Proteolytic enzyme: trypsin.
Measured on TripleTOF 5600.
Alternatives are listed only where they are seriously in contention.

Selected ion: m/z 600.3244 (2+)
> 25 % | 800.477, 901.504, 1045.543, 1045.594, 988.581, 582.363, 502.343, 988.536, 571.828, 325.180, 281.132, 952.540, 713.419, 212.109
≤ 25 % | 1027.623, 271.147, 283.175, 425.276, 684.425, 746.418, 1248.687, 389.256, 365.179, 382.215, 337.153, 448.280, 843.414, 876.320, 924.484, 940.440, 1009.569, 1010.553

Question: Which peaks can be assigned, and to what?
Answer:
y3	389.256
y4	502.343
y6	713.419
y7	800.477
y8	901.504
y9	988.536
y10	1045.543
y11^2	571.828
b3	212.109
b10	924.484
y5-NH3	582.363
b4-H2O	281.132
int. PILT	425.276

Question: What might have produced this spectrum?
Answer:
#1 GPGSTSNPILTR (99%)

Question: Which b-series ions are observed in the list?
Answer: b3 and b10.